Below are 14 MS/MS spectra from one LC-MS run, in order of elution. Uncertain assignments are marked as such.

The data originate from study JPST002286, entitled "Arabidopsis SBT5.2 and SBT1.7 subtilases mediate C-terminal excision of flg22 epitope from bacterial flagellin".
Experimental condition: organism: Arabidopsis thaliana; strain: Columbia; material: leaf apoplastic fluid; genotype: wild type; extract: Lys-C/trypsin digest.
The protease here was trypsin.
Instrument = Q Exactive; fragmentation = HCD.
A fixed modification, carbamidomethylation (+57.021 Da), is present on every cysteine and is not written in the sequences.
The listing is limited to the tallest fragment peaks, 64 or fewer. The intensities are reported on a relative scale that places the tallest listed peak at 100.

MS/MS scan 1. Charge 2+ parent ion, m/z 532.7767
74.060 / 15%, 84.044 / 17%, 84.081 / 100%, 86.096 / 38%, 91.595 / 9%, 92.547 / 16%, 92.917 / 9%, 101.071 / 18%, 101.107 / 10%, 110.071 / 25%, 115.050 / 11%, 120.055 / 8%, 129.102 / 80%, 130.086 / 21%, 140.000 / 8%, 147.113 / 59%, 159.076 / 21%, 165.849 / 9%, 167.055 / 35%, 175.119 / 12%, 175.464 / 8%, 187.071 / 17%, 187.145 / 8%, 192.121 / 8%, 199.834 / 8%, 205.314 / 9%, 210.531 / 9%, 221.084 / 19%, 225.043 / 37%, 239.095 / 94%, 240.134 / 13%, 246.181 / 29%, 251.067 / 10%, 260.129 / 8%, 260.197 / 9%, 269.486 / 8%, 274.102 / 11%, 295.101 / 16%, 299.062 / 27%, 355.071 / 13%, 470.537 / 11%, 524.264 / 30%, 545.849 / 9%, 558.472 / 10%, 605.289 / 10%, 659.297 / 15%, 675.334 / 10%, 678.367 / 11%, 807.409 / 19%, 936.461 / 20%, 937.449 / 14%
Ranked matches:
1) KEETTTEVK (prob. 90%)
Mods: none
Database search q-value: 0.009
Order not shown by the fragments: T4-E7
Fragment annotation:
- 74.06: immonium T
- 84.04: immonium E-H2O
- 84.08: immonium K-NH3
- 101.11: a1
- 129.10: y1-H2O
- 130.09: y1-NH3
- 147.11: y1
- 240.13: b2-H2O
- 246.18: y2
- 524.26: parent-NH3^2
- 678.37: y6
- 807.41: y7
- 936.46: y8

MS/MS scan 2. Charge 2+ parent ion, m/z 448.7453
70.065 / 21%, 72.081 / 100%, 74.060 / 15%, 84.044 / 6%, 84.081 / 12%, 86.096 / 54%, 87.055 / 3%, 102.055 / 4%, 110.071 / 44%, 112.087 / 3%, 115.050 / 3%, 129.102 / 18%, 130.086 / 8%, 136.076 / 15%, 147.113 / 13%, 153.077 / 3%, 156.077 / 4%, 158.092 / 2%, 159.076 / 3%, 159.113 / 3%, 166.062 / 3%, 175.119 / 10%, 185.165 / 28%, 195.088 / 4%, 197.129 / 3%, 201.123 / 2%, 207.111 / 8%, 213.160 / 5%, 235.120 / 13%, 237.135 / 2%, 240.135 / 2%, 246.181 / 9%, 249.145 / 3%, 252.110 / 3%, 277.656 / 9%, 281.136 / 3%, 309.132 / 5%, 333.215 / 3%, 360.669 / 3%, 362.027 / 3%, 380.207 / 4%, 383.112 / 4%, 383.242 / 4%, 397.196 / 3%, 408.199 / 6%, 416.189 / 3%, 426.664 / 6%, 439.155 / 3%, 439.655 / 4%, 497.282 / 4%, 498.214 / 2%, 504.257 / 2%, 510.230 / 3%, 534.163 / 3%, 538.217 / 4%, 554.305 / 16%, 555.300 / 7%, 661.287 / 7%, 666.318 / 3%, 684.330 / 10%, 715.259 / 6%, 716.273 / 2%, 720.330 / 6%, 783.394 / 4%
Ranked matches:
1) IVEGDHVK (prob. 65%)
Fragment annotation:
- 72.08: immonium V
- 84.04: immonium E-H2O
- 84.08: immonium K-NH3
- 86.10: immonium L/I
- 102.06: immonium E
- 110.07: immonium H
- 129.10: y1-H2O
- 130.09: y1-NH3
- 147.11: y1
- 185.17: a2
- 213.16: b2
- 237.14: internal HV
- 246.18: y2
- 383.24: y3
- 439.16: internal EGDH
- 666.32: y6-H2O
- 684.33: y6
- 783.39: y7

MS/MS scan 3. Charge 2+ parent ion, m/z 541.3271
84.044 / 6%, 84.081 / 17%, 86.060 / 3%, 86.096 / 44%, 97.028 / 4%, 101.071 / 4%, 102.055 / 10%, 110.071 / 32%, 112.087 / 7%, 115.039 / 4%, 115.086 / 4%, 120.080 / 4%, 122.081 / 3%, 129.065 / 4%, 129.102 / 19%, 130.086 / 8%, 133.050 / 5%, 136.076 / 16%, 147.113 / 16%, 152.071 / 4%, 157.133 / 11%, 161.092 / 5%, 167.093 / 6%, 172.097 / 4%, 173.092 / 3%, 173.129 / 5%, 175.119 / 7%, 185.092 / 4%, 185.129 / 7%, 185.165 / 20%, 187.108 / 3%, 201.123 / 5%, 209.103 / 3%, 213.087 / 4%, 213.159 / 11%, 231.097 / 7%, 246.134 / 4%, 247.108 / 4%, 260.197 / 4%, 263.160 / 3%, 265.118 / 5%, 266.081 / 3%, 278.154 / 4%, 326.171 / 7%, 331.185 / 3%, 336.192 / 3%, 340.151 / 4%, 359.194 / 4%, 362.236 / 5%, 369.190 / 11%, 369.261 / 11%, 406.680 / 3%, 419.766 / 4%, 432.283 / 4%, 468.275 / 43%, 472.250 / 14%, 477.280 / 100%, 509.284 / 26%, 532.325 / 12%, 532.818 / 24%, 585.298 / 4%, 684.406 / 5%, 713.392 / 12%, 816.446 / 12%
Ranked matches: none found

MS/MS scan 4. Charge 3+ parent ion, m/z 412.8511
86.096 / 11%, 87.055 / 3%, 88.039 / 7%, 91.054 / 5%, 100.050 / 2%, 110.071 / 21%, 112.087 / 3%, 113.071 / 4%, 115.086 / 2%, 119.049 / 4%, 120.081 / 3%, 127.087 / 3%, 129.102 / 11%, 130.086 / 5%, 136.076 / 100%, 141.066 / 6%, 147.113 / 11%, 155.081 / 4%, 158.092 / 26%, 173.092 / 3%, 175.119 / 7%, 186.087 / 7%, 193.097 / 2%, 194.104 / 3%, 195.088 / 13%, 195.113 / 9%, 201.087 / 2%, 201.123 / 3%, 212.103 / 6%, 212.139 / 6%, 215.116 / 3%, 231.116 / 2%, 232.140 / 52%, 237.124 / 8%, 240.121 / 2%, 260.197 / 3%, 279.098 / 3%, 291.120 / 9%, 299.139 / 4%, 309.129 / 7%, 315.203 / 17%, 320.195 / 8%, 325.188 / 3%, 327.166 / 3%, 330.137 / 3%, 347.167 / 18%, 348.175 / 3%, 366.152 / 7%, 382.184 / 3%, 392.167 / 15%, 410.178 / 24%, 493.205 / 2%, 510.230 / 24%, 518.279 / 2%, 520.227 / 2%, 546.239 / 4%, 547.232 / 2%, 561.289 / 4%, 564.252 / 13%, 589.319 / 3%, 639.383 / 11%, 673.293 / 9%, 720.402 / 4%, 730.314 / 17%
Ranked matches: none found

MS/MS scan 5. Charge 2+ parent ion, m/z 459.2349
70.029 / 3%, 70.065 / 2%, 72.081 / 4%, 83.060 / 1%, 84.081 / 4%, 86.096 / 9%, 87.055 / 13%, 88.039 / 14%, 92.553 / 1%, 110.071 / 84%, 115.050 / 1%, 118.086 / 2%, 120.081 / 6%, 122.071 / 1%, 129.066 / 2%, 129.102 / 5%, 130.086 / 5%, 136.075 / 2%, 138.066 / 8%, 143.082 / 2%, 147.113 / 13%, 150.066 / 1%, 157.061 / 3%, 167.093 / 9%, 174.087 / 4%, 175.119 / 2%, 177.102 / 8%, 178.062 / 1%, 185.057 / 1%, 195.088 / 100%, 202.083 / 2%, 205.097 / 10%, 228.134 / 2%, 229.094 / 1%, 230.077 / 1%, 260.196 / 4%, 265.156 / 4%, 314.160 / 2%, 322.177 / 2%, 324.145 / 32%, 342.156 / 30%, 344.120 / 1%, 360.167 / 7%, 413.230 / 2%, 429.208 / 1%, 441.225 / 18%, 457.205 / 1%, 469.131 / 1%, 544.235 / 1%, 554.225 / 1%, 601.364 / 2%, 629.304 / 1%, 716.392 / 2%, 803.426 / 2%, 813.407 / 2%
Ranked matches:
1) NSDNNLIK (prob. 85%)
Mods: none
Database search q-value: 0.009
Order not shown by the fragments: N4-L6
Fragment annotation:
- 84.08: immonium K-NH3
- 86.10: immonium L/I
- 87.06: a1
- 88.04: immonium D
- 129.10: y1-H2O
- 130.09: y1-NH3
- 147.11: y1
- 174.09: a2
- 185.06: b2-NH3
- 202.08: b2
- 260.20: y2
- 601.36: y5
- 716.39: y6
- 803.43: y7

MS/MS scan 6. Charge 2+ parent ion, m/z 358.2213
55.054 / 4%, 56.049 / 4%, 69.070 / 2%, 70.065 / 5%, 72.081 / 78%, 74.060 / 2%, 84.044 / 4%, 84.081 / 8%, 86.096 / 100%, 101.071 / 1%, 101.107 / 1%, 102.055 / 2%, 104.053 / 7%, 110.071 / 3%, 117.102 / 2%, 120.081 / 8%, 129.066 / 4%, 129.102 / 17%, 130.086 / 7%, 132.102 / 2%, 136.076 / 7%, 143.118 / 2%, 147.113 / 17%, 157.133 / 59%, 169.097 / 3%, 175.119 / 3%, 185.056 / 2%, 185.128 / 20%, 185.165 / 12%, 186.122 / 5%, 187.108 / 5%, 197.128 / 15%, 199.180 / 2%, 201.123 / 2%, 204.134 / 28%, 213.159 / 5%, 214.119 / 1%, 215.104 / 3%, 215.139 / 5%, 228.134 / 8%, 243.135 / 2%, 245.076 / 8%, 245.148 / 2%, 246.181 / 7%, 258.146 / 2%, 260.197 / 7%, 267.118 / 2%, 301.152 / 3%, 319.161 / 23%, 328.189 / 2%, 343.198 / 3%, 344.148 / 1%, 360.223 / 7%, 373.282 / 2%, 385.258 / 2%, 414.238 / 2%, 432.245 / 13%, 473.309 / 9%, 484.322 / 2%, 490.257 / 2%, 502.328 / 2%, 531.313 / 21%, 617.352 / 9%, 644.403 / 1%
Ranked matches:
1) ALVIDGK (prob. 95%)
Mods: none
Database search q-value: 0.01
Order not shown by the fragments: none
Fragment annotation:
- 72.08: immonium V
- 84.08: immonium K-NH3
- 86.10: immonium L/I
- 101.11: immonium K
- 129.10: y1-H2O
- 130.09: y1-NH3
- 147.11: y1
- 157.13: a2
- 185.13: b2
- 185.17: internal LV-CO
- 186.12: y2-H2O
- 187.11: y2-NH3
- 204.13: y2
- 213.16: internal LV
- 301.15: y3-H2O
- 319.16: y3
- 328.19: internal VID
- 414.24: y4-H2O
- 432.25: y4
- 531.31: y5
- 644.40: y6

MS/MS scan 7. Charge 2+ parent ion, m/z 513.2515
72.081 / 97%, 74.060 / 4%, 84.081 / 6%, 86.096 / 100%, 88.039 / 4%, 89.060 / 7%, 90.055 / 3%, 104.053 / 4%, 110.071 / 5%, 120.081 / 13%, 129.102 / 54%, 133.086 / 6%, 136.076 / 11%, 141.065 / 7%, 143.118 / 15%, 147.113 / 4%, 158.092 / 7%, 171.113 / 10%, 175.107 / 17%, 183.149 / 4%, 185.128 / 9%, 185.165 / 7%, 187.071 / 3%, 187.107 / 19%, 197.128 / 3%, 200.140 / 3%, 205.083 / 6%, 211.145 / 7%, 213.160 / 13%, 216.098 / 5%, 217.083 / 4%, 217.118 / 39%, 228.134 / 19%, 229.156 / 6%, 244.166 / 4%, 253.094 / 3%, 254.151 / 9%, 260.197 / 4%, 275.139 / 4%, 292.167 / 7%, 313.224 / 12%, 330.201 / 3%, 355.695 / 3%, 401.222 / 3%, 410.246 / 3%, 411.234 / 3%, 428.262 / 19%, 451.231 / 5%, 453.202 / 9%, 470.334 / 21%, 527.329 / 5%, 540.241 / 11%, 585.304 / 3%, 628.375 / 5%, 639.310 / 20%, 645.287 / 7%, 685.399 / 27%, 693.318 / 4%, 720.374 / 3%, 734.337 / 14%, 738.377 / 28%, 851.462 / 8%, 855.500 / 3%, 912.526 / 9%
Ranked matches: unidentified

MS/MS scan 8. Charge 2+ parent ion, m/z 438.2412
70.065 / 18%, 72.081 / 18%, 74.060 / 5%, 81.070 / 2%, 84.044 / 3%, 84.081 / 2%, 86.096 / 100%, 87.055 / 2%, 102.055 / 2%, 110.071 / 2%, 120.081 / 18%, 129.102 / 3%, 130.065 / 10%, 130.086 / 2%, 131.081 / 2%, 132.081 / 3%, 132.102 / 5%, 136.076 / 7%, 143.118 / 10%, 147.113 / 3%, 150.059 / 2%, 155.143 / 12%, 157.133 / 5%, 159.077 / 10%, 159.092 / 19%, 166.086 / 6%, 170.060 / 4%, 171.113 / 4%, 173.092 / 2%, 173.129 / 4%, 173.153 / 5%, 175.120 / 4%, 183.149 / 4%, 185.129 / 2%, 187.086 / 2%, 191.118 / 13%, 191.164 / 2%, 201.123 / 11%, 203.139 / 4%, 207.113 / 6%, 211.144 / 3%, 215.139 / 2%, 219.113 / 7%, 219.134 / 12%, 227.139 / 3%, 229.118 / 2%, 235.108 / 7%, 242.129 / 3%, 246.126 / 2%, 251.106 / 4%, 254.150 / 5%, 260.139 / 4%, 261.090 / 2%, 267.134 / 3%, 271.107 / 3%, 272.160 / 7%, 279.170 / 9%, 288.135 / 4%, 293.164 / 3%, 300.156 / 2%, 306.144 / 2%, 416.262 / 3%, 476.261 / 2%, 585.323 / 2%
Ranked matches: none found

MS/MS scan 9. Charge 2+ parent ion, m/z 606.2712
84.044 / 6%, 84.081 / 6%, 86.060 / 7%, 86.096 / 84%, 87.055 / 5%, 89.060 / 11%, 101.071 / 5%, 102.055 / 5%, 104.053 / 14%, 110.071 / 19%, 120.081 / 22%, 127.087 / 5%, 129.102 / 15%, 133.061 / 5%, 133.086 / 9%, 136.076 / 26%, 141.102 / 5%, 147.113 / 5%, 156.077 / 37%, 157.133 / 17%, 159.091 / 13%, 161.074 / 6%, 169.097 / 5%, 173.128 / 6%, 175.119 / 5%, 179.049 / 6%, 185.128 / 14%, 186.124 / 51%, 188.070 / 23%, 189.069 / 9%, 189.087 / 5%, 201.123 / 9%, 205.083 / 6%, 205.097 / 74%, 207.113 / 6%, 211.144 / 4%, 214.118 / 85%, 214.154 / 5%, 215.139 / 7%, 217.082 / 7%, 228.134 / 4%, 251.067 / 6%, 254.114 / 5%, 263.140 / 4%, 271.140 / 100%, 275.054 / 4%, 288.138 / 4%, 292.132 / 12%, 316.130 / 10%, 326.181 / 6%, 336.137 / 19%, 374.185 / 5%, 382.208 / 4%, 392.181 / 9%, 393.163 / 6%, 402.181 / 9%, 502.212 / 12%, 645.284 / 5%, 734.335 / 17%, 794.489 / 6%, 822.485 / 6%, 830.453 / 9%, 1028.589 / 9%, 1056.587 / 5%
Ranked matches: no confident match

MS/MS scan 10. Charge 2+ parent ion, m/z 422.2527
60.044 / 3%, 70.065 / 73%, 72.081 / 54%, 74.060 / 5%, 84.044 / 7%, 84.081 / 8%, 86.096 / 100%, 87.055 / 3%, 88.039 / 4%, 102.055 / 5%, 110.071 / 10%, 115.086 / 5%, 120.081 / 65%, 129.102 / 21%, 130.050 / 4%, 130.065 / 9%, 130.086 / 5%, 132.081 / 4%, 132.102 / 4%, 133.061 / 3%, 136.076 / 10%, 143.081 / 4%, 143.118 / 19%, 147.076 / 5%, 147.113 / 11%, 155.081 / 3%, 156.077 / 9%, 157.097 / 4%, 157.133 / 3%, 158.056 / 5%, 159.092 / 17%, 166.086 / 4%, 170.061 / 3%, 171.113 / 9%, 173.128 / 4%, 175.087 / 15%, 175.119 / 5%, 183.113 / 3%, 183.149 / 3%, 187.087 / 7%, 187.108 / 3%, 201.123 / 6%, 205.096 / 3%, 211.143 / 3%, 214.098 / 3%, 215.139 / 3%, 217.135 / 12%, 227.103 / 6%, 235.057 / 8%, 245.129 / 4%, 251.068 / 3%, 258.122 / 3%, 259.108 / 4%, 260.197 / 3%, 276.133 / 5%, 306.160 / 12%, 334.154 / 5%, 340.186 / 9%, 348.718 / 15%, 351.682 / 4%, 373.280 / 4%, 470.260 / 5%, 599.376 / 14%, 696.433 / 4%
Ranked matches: no confident match

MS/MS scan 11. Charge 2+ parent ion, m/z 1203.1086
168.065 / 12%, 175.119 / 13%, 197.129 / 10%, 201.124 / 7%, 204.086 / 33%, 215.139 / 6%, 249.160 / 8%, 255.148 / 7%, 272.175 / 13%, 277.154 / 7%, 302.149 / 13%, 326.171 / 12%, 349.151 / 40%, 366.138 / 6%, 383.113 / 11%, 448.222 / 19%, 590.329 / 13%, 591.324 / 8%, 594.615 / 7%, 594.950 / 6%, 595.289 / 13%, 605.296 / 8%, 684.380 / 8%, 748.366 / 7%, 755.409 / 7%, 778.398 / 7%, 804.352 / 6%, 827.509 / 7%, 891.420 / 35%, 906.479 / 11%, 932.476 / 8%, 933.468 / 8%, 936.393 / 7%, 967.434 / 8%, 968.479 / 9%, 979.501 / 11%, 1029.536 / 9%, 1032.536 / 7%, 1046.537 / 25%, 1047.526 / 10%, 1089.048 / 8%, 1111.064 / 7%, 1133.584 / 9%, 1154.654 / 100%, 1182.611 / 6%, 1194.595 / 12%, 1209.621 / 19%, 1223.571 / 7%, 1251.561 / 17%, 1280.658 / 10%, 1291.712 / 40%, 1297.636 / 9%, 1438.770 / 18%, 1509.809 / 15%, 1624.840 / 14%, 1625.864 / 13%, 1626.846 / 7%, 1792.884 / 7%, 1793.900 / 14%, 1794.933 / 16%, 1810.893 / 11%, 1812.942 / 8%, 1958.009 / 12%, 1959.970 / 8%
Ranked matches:
1) NAYVFWDAFHPTEAANVIIAR (prob. 99%)
Mods: none
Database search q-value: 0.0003
Order not shown by the fragments: N1-Y3, P11-E13, A14-A20
Fragment annotation:
- 175.12: y1
- 349.15: b3
- 448.22: b4
- 595.29: b5
- 755.41: y14^2
- 827.51: y8
- 967.43: b8
- 979.50: y17^2
- 1154.65: y11
- 1194.60: parent-NH3^2
- 1223.57: a10
- 1251.56: b10
- 1291.71: y12
- 1438.77: y13
- 1509.81: y14
- 1624.84: y15
- 1793.90: y16-NH3
- 1958.01: y17

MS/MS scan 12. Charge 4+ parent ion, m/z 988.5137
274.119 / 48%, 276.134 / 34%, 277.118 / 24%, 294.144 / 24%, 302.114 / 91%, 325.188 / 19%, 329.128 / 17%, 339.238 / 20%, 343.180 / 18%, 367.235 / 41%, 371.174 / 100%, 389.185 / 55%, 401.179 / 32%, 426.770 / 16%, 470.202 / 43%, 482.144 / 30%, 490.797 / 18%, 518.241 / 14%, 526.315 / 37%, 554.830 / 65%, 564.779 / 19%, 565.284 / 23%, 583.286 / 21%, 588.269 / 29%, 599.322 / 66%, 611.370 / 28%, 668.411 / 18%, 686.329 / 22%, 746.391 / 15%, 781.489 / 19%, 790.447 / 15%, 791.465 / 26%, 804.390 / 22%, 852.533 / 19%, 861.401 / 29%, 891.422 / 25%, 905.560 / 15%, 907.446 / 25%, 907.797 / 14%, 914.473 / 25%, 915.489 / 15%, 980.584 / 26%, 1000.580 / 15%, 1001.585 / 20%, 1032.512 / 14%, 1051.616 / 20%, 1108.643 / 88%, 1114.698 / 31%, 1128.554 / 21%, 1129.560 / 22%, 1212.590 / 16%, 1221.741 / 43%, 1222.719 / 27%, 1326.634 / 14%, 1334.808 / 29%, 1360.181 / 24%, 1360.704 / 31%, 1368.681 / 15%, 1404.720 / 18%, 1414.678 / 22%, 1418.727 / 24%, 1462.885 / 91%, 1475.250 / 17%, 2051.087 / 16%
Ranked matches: not identified

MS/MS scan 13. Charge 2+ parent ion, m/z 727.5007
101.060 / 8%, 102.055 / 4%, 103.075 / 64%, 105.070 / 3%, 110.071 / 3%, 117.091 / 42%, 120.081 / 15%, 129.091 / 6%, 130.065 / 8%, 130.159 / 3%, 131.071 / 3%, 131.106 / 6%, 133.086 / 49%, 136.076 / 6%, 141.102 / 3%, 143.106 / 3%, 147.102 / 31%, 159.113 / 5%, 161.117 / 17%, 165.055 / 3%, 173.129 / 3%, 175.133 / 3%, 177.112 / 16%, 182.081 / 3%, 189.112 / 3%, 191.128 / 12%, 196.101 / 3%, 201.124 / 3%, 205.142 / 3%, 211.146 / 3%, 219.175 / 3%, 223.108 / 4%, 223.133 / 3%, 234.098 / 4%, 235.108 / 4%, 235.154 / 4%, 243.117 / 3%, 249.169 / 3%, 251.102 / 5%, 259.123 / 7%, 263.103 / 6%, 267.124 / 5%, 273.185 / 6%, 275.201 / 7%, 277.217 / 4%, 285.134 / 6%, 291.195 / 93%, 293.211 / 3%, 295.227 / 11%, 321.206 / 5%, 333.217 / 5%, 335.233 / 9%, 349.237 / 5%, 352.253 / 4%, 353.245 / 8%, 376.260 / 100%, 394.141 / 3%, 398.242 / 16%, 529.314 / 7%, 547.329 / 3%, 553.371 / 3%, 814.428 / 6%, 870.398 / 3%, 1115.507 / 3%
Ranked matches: unknown

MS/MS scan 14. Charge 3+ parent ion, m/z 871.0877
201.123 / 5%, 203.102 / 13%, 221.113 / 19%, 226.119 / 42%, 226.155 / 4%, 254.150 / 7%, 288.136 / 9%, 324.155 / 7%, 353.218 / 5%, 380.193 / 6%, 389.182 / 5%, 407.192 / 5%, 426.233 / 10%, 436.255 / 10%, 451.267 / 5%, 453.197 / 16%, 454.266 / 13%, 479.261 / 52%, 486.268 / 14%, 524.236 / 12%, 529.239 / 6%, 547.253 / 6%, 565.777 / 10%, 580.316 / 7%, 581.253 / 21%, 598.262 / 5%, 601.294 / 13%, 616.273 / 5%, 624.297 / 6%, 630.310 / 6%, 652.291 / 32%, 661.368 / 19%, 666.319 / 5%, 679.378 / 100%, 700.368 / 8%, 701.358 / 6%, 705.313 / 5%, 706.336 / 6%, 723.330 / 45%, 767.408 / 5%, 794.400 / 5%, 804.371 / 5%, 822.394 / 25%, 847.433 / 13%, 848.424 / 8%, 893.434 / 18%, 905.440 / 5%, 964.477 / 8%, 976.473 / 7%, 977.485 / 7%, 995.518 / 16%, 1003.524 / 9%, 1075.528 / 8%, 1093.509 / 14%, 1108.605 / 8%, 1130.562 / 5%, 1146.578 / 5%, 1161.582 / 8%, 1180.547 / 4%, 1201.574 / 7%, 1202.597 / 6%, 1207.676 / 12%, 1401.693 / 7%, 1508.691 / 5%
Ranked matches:
1) CIQTASEVVAALSAVDFDPNAMSSK (prob. 35%)
Fragment annotation:
- 1130.56: b11
- 1401.69: b14